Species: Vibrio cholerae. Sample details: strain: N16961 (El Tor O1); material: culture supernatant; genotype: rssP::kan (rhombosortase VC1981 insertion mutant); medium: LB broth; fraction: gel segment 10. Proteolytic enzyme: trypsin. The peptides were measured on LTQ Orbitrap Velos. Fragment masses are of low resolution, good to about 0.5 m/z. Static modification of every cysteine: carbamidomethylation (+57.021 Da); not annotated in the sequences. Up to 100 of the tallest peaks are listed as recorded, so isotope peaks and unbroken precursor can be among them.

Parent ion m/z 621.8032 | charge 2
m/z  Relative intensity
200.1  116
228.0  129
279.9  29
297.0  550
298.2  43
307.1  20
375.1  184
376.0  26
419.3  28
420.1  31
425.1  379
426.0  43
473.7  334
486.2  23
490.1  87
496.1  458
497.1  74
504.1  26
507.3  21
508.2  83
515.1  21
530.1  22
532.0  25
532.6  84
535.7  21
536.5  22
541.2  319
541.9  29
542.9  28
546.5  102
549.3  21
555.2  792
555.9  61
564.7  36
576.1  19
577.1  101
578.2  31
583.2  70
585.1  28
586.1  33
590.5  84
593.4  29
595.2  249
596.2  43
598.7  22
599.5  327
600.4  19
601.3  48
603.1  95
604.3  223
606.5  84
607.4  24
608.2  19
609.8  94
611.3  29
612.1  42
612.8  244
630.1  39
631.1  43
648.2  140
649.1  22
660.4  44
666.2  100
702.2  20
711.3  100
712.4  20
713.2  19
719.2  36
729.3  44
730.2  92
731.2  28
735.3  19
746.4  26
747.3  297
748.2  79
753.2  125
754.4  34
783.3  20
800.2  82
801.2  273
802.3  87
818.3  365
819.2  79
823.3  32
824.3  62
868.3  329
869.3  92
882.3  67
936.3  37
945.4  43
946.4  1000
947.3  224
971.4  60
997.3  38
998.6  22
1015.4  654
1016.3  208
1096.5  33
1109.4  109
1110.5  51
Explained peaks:
297.0 y2
425.1 y3
496.1 y4
595.2 y5
666.2 y6
753.2 y7
868.3 y8
1015.4 y9
508.2 y9(2+)
228.0 b2
375.1 b3
490.1 b4
577.1 b5
648.2 b6
747.3 b7
818.3 b8
946.4 b9
473.7 b9(2+)
1109.4 b10
555.2 b10(2+)
735.3 y7-H2O
997.3 y9-H2O
631.1 b6-NH3
729.3 b7-H2O
730.2 b7-NH3
800.2 b8-H2O
801.2 b8-NH3
200.1 a2
719.2 a7
612.8 prec-H2O(2+)
376.0 b3 iso1
426.0 y3 iso1
497.1 y4 iso1
596.2 y5 iso1
731.2 b7-NH3 iso1
748.2 b7 iso1
754.4 y7 iso1
802.3 b8-NH3 iso1
819.2 b8 iso1
869.3 y8 iso1
947.3 b9 iso1
1016.3 y9 iso1
Interpretation: NLFDSAVAKYD
Posterior probability: 0.99
Runners-up: none
Calculated mass: 1241.5928 Da | Bonds covered: 9 of 10 | Observed mass: 1241.592 Da | Order not shown by the fragments: N1-L2